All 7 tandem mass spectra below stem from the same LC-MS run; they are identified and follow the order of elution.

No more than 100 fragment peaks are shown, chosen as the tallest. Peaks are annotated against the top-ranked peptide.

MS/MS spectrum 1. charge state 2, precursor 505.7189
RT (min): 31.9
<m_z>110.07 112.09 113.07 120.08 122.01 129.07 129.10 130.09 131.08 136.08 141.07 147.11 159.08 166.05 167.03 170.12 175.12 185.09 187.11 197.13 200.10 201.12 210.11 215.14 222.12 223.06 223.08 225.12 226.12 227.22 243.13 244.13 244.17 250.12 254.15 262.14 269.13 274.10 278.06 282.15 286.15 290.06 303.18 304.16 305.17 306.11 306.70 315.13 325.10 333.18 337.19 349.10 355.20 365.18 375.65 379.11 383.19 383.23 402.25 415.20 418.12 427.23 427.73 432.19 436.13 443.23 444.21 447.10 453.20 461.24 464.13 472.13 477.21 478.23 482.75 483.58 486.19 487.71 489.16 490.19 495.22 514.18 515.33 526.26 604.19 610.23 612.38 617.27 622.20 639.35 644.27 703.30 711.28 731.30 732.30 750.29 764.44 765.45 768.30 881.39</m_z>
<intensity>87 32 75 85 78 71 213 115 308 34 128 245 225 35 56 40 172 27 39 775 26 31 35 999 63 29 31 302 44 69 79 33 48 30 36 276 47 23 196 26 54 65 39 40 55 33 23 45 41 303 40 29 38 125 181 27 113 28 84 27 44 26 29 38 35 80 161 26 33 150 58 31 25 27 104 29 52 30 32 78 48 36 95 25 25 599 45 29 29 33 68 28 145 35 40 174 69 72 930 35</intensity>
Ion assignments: 129.10 is y1-H2O+, 130.09 is y1-NH3+, 131.08 is internal GT-CO, 141.07 is internal GT-H2O, 147.11 is y1+, 159.08 is internal GT, 200.10 is internal QA, 215.14 is a2+, 225.12 is b2-H2O+, 243.13 is b2+, 244.13 is y2-H2O+, 262.14 is y2+, 278.06 is internal C[+45.9877]Q, 282.15 is b3-H2O+, 315.13 is internal QAD, 333.18 is y3+, 349.10 is internal C[+45.9877]QA, 375.65 is y7-H2O++, 379.11 is internal TC[+45.9877]Q, 383.19 is b4-H2O+, 432.19 is y8-H2O++, 436.13 is internal GTC[+45.9877]Q, 443.23 is y4-H2O+, 444.21 is y4-NH3+, 461.24 is y4+, 464.13 is internal C[+45.9877]QAD, 610.23 is y5+, 711.28 is y6+, 750.29 is y7-H2O+, 768.30 is y7+, 881.39 is y8+
Possible peptides: {"ELGTC[+45.9877]QADK": "90%"}
Source protein: Si:dkey-87o1.2 (si:dkey-87o1.2, F8W378) | Measured neutral mass: 1009.423 Da

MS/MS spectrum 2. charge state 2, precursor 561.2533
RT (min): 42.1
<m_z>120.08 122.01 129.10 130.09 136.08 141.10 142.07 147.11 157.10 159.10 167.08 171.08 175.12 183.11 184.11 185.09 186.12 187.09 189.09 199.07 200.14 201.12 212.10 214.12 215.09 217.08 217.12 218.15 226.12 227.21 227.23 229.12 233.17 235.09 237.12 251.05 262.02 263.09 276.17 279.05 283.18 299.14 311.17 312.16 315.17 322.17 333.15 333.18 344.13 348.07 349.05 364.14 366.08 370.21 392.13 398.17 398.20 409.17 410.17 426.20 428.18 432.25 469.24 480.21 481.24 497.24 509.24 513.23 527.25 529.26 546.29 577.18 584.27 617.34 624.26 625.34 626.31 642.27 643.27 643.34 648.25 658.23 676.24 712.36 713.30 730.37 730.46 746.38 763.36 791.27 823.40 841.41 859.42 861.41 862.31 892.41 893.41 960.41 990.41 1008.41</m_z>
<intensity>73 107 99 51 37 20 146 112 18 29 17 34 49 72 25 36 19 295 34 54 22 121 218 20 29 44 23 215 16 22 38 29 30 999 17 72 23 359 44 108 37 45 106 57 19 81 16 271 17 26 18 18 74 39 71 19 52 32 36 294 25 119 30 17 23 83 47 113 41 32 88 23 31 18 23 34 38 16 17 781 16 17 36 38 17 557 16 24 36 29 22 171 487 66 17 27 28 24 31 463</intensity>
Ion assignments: 129.10 is y1-H2O+, 130.09 is y1-NH3+, 147.11 is y1+, 157.10 is internal SP-CO, 167.08 is internal SP-H2O, 184.11 is internal PN-CO, 185.09 is internal SP, 186.12 is internal NV-CO, 189.09 is internal ES-CO, 199.07 is internal ES-H2O, 200.14 is y2-H2O+, 201.12 is y2-NH3+, 212.10 is internal PN, 214.12 is internal NV, 217.08 is internal ES, 218.15 is y2+, 235.09 is a2+, 251.05 is internal C[+45.9877]E-CO, 263.09 is b2+, 279.05 is internal C[+45.9877]E, 299.14 is internal SPN, 311.17 is internal PNV, 315.17 is y3-H2O+, 322.17 is y6++, 333.18 is y3+, 348.07 is internal C[+45.9877]ES-H2O, 364.14 is a3+, 366.08 is internal C[+45.9877]ES, 392.13 is b3+, 398.20 is internal SPNV, 426.20 is internal PNVD, 428.18 is internal ESPN, 432.25 is y4+, 497.24 is internal PNVDA, 529.26 is y5-NH3+, 546.29 is y5+, 625.34 is y6-H2O+, 626.31 is y6-NH3+, 643.34 is y6+, 712.36 is y7-H2O+, 730.37 is y7+, 841.41 is y8-H2O+, 859.42 is y8+, 990.41 is y9-H2O+, 1008.41 is y9+
Possible peptides: {"LC[+45.9877]ESPNVDAK": "90%"}
Source protein: Signal recognition particle subunit SRP68 (srp68, A7YYE9) | Measured neutral mass: 1120.492 Da

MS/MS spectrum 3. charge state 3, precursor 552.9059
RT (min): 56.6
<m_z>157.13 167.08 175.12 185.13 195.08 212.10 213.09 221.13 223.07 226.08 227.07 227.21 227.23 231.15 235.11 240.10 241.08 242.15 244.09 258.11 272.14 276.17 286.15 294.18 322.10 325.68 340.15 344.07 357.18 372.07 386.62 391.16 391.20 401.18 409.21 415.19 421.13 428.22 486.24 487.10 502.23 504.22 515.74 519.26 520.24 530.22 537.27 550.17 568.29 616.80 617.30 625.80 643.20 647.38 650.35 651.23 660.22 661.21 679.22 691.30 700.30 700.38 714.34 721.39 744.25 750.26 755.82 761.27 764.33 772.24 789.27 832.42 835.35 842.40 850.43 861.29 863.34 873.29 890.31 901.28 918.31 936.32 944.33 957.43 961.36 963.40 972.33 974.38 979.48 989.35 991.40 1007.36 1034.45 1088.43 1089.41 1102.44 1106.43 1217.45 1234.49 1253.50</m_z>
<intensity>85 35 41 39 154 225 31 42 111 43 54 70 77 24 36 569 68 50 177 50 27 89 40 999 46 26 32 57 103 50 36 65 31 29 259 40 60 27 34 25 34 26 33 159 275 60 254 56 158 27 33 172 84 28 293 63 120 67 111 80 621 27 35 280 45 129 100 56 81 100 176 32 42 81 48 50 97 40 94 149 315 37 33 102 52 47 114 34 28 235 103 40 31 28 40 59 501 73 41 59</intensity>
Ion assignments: 157.13 is internal AL-CO, 185.13 is internal AL, 240.10 is b2-H2O+, 241.08 is b2-NH3+, 242.15 is internal LQ, 244.09 is internal QD, 258.11 is b2+, 272.14 is internal DR, 276.17 is y2-H2O+, 286.15 is internal RE, 294.18 is y2+, 325.68 is y5++, 357.18 is internal LQD, 391.16 is internal QDF, 391.20 is y3-H2O+, 401.18 is internal DRE, 409.21 is y3+, 415.19 is internal REE, 421.13 is internal C[+45.9877]DR, 428.22 is internal ALQD, 486.24 is internal REEA, 519.26 is y4-H2O+, 520.24 is y4-NH3+, 530.22 is internal DREE, 537.27 is y4+, 550.17 is internal C[+45.9877]DRE, 568.29 is y9++, 616.80 is y10-H2O++, 617.30 is y10-NH3++, 625.80 is y10++, 650.35 is y5+, 660.22 is b5-H2O+, 661.21 is b5-NH3+, 691.30 is y11-H2O++, 700.30 is y11++, 721.39 is y6+, 755.82 is y12-NH3++, 764.33 is y12++, 789.27 is b6-H2O+, 832.42 is y7-H2O+, 850.43 is y7+, 918.31 is b7-H2O+, 936.32 is b7+, 979.48 is y8+, 989.35 is b8-H2O+, 1007.36 is b8+, 1102.44 is b9-H2O+
Possible peptides: {"EQC[+45.9877]DREEALQDFK": "90%"}
Source protein: RNA helicase (ddx43, B8A609) | Measured neutral mass: 1655.696 Da

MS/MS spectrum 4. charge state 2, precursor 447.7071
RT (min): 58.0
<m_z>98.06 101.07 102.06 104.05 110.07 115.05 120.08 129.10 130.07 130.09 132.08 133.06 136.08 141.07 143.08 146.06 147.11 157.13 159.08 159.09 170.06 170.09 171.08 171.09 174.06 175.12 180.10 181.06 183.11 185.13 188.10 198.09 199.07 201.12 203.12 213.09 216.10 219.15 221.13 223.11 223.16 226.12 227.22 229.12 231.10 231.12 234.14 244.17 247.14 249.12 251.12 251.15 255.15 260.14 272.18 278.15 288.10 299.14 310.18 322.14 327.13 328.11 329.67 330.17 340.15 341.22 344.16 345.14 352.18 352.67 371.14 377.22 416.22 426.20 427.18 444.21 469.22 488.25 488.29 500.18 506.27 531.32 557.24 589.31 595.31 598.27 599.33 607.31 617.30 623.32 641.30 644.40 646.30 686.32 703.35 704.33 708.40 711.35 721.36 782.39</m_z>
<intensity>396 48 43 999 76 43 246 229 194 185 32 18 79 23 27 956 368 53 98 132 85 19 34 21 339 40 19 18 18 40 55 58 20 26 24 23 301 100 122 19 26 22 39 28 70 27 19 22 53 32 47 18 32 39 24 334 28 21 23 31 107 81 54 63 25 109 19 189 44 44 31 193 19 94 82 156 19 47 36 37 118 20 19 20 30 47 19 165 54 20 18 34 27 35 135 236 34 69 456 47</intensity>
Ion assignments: 102.06 is imm E, 104.05 is imm M, 129.10 is y1-H2O+, 130.09 is y1-NH3+, 146.06 is a1+, 147.11 is y1+, 174.06 is b1+, 188.10 is internal NT-CO, 198.09 is internal NT-H2O, 201.12 is internal EV-CO, 203.12 is internal VM-CO, 213.09 is internal TE-H2O, 216.10 is internal NT, 229.12 is internal EV, 231.10 is internal TE, 231.12 is internal VM, 260.14 is y2-H2O+, 278.15 is y2+, 288.10 is b2+, 327.13 is internal NTE-H2O, 330.17 is internal TEV, 345.14 is internal NTE, 352.18 is y6-H2O++, 352.67 is y6-NH3++, 371.14 is b3-H2O+, 377.22 is y3+, 444.21 is internal NTEV, 488.25 is y4-H2O+, 500.18 is b4-H2O+, 506.27 is y4+, 589.31 is y5-H2O+, 607.31 is y5+, 703.35 is y6-H2O+, 704.33 is y6-NH3+, 721.36 is y6+
Possible peptides: {"[Acetyl]-MNTEVMK": "99%"}
PTMs: acetylation on the N-terminus | Molecular formula: C36H63N9O13S2 | Explained intensity: 64% | Source protein: Wilms tumor protein homolog (42sp43, A0A8M1NDU3) | Measured neutral mass: 893.400 Da

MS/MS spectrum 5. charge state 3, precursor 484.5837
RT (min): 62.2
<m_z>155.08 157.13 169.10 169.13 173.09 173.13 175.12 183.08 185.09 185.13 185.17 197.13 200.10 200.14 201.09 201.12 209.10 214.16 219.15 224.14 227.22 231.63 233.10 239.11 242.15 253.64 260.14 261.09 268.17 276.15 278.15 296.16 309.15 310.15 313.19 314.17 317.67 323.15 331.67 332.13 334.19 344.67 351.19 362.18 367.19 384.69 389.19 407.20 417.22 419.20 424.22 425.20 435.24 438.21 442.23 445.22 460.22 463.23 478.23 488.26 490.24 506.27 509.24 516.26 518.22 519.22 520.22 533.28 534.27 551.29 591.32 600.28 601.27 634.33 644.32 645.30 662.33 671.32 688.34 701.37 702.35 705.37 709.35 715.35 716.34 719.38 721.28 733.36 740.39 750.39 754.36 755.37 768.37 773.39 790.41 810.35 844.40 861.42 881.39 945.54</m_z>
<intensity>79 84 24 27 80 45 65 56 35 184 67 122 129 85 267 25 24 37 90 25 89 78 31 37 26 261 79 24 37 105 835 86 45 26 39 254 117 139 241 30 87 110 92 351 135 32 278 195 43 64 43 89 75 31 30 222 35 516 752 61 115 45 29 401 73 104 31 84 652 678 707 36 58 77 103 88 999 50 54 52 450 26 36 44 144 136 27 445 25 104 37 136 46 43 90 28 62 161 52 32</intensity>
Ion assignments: 155.08 is internal TA-H2O, 157.13 is internal LA-CO, 173.09 is internal TA, 183.08 is internal AE-H2O, 185.13 is internal LA, 197.13 is a2+, 200.10 is internal AQ, 201.09 is internal AE, 214.16 is internal QL-CO, 233.10 is internal EM-CO, 239.11 is internal HT, 242.15 is internal QL, 260.14 is y2-H2O+, 261.09 is internal EM, 278.15 is y2+, 296.16 is y5++, 310.15 is internal HTA, 313.19 is internal AQL, 314.17 is internal LAE, 323.15 is b6-NH3++, 331.67 is b6++, 332.13 is internal AEM, 334.19 is a3+, 351.19 is y6-H2O++, 362.18 is b3+, 367.19 is b7++, 389.19 is y3-H2O+, 407.20 is y3+, 435.24 is a4+, 438.21 is internal HTAQ, 445.22 is b4-H2O+, 460.22 is y4-H2O+, 463.23 is b4+, 478.23 is y4+, 506.27 is a5+, 516.26 is b5-H2O+, 534.27 is b5+, 591.32 is y5+, 634.33 is a6+, 644.32 is b6-H2O+, 645.30 is b6-NH3+, 662.33 is b6+, 701.37 is y6-H2O+, 702.35 is y6-NH3+, 705.37 is a7+, 715.35 is b7-H2O+, 716.34 is b7-NH3+, 719.38 is y6+, 733.36 is b7+, 773.39 is y7-NH3+, 790.41 is y7+, 844.40 is b8-NH3+, 861.42 is b8+
Possible peptides: {"[Gln->pyro-Glu]-QLHTAQAQLAEMK": "99%"}
PTMs: cyclisation to pyroglutamate on the N-terminus | Molecular formula: C62H102N18O20S | Explained intensity: 75% | Source protein: Myosin-9a isoform X1 (myh9a, A0A8M2BD16) | Measured neutral mass: 1450.729 Da

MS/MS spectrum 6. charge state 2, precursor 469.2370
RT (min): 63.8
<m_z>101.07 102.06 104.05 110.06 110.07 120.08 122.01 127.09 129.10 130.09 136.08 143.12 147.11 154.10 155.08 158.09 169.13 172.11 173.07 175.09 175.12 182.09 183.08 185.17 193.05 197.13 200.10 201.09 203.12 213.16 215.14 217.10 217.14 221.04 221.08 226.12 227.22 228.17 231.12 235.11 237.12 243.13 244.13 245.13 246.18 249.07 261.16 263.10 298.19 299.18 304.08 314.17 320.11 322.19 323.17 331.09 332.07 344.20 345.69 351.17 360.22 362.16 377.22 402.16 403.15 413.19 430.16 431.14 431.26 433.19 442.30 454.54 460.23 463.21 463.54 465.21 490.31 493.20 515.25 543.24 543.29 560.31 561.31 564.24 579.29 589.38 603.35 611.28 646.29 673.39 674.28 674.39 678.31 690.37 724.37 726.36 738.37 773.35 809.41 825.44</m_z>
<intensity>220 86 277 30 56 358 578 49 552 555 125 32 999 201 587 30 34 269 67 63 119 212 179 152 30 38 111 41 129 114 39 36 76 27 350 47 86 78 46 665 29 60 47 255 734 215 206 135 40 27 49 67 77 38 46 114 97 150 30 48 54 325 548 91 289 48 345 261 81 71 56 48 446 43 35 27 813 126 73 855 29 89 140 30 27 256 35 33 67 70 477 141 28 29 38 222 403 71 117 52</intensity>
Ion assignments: 101.07 is a1+, 104.05 is imm M, 129.10 is y1-H2O+, 130.09 is y1-NH3+, 147.11 is y1+, 172.11 is a2+, 182.09 is b2-H2O+, 183.08 is b2-NH3+, 185.17 is internal VL-CO, 193.05 is internal AC[+45.9877]-CO, 200.10 is b2+, 203.12 is internal MV-CO, 213.16 is internal VL, 217.14 is internal LM-CO, 221.04 is internal AC[+45.9877], 221.08 is internal C[+45.9877]V-CO, 228.17 is y2-H2O+, 231.12 is internal MV, 245.13 is internal LM, 246.18 is y2+, 249.07 is internal C[+45.9877]V, 320.11 is internal AC[+45.9877]V, 331.09 is b3-H2O+, 332.07 is b3-NH3+, 344.20 is internal VLM, 362.16 is internal C[+45.9877]VL, 377.22 is y3+, 430.16 is b4-H2O+, 431.14 is b4-NH3+, 433.19 is internal AC[+45.9877]VL, 460.23 is parent-H2O++, 490.31 is y4+, 493.20 is internal C[+45.9877]VLM, 543.24 is b5-H2O+, 589.38 is y5+, 674.28 is b6-H2O+, 738.37 is y6+, 773.35 is b7-H2O+, 809.41 is y7+
Possible peptides: {"QAC[+45.9877]VLMVK": "90%"}
Source protein: Myosin-9a isoform X1 (myh9a, A0A8M2BD16) | Measured neutral mass: 936.459 Da
Probably co-isolated: DFLEAVNK (2+), giving 261.16 is y2+, 263.10 is b2+, 360.22 is y3+, 431.26 is y4+, 560.31 is y5+, 673.39 is y6+

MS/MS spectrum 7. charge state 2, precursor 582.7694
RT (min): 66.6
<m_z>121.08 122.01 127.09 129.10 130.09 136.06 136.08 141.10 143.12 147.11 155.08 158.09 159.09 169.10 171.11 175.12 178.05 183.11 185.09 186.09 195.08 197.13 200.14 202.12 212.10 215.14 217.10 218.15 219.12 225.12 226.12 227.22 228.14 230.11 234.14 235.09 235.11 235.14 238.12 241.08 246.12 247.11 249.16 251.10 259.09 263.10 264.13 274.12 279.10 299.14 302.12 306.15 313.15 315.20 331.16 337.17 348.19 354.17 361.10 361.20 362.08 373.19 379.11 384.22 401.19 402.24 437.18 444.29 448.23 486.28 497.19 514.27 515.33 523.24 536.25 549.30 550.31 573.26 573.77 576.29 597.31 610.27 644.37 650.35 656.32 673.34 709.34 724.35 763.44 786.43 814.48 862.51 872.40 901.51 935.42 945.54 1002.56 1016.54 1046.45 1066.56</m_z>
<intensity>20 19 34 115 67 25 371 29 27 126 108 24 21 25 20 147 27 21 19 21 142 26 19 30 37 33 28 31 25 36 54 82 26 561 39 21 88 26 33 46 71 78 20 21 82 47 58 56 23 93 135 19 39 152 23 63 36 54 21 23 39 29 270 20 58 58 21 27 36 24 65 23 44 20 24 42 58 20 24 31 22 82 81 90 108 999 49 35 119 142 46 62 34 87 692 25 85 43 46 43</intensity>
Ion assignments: 158.09 is y1-NH3+, 159.09 is imm W, 175.12 is y1+, 202.12 is a2+, 212.10 is b2-H2O+, 226.12 is internal PQ, 230.11 is b2+, 246.12 is internal SW-CO, 274.12 is internal SW, 313.15 is internal PQS, 337.17 is y5++, 361.10 is b3-H2O+, 361.20 is y2+, 362.08 is b3-NH3+, 379.11 is b3+, 448.23 is y3+, 523.24 is y8-H2O++, 573.77 is parent-H2O++, 576.29 is y4+, 656.32 is y5-NH3+, 673.34 is y5+, 786.43 is y6+, 935.42 is y7+, 1046.45 is y8-NH3+
Possible peptides: {"TQC[+45.9877]IPQSWR": "90%"}
Source protein: Very low-density lipoprotein receptor (lrp13a, A0AB32TH74) | Measured neutral mass: 1163.524 Da
Probably co-isolated: FDSGLEAVAVR (2+), giving 263.10 is b2+, 444.29 is y4+, 515.33 is y5+, 644.37 is y6+, 814.48 is y8+, 901.51 is y9+, 1016.54 is y10+

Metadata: Origin (species): Danio rerio. Anti-GFP agarose immunoprecipitation from oocyte or embryo lysates, on-bead tryptic digestion; nanoLC (PepMap C18, 120 min gradient) on Orbitrap Exploris 480 or Orbitrap Eclipse with FAIMS, data-dependent acquisition. The digestion used trypsin. Precursors were fragmented using HCD.